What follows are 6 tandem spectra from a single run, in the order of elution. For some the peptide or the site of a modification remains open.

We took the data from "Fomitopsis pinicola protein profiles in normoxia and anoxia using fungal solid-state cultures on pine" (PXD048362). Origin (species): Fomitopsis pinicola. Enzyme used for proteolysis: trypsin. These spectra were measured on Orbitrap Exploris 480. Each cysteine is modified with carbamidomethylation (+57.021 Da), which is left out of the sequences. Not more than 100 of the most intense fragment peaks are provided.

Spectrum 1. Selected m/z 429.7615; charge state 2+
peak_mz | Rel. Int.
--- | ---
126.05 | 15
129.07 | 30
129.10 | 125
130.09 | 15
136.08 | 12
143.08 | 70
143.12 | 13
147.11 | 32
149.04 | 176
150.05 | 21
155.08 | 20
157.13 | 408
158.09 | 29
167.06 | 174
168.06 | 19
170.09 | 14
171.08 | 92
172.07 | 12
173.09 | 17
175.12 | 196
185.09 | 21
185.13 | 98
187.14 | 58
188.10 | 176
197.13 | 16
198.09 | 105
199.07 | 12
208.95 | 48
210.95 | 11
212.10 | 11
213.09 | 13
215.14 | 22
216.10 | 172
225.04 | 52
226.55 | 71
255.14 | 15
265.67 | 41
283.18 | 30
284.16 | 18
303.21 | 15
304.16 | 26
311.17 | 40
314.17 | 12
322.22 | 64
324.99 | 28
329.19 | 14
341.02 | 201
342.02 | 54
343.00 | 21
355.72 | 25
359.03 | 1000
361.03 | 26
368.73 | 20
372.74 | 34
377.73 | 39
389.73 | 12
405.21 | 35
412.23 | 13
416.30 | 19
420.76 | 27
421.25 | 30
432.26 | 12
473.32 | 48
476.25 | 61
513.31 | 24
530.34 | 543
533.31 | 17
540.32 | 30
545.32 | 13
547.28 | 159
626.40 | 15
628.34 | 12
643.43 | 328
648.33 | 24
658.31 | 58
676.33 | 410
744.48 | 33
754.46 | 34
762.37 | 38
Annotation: 175.12 is y1; 303.21 is y2; 416.30 is y3; 473.32 is y4; 530.34 is y5; 265.67 is y5²⁺; 643.43 is y6; 322.22 is y6²⁺; 744.48 is y7; 372.74 is y7²⁺; 216.10 is b2; 329.19 is b3; 158.09 is y1-NH3; 513.31 is y5-NH3; 626.40 is y6-NH3; 198.09 is b2-H2O; 199.07 is b2-NH3; 311.17 is b3-H2O; 188.10 is a2; 420.76 is prec-H2O²⁺; 421.25 is prec-NH3²⁺
Peptide: NTIGGLKR
Certainty: secure
Molecular formula: C36H67N13O11
Error: +0.2 ppm
Order taken from the database: none
Probable second peptide in the scan: AIEAATER (2+, m/z 430.73): 185.13 is b2; 304.16 is y2; 314.17 is b3; 405.21 is y3; 476.25 is y4; 547.28 is y5; 676.33 is y6

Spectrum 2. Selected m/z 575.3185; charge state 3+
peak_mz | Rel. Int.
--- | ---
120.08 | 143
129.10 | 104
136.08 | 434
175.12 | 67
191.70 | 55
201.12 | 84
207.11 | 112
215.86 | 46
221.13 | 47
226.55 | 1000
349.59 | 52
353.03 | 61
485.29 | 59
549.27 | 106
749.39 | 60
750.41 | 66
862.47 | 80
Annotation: 175.12 is y1; 549.27 is y4; 749.39 is y6; 862.47 is b8; 485.29 is y4-CH4SO; 207.11 is a2; 136.08 is Imm-Y
Peptide: YALTGKEVLSIVM[Oxidation]QR
Certainty: probable
Molecular formula: C76H130N20O23S
Error: -0.1 ppm
Order taken from the database: Y1-V8, S10-I11, V12-Q14

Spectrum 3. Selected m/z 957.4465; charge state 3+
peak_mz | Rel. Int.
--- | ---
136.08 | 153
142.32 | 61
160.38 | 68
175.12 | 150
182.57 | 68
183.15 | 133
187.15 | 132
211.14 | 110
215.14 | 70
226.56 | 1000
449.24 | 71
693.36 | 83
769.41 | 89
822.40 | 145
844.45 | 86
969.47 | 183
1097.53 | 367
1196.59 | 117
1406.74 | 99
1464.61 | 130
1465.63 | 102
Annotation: 175.12 is y1; 693.36 is y5; 822.40 is y6; 969.47 is y7; 1097.53 is y8; 1196.59 is y9; 1406.74 is y11; 215.14 is b2; 449.24 is b4; 1464.61 is b13; 187.15 is a2; 183.15 is internal PL-CO; 211.14 is internal PL; 136.08 is Imm-Y
Peptide: TLAYYHADGNDQDPLVQFEFEEIR
Certainty: probable
Molecular formula: C129H184N32O43
Error: -0.6 ppm
Order taken from the database: T1-L2, A3-Y4, Y5-D13, P14-L15, F20-I23

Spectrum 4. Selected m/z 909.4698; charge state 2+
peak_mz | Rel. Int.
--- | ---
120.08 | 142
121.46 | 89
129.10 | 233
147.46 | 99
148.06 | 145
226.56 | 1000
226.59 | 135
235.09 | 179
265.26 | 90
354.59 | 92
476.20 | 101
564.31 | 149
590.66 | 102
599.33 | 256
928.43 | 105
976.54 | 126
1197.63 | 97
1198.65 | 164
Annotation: 148.06 is y1; 235.09 is y2; 1197.63 is b12; 599.33 is b12²⁺
Peptide: VLKESGGDLINAIMAASE
Certainty: uncertain

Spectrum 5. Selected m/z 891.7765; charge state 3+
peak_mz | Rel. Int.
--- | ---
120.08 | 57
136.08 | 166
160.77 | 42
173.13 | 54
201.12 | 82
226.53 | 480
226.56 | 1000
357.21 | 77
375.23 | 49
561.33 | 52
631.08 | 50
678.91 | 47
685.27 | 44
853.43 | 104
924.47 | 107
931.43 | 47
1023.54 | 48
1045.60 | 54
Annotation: 561.33 is y5; 853.43 is y7; 924.47 is y8; 1023.54 is y9; 201.12 is b2; 357.21 is b4; 173.13 is a2; 136.08 is Imm-Y
Peptide: SLVGIASEIQGTDYSEVAYESVLDK
Certainty: probable
Molecular formula: C117H185N27O44
Error: +0.3 ppm
Order taken from the database: S1-L2, V3-G4, I5-E16, Y19-E20, S21-K25

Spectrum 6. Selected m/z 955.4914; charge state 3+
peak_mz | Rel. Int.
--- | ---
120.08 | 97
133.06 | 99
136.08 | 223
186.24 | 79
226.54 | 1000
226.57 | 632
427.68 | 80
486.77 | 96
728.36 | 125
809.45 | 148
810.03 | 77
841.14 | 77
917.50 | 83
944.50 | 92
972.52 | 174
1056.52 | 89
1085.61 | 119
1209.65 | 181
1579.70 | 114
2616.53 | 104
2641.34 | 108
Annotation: 728.36 is y6; 1579.70 is y13; 809.45 is b8; 972.52 is b9; 486.77 is b9²⁺; 1085.61 is b10; 120.08 is Imm-F; 136.08 is Imm-Y
Peptide: LVRPSAANYIVTPDEALYYGTEFFK
Certainty: uncertain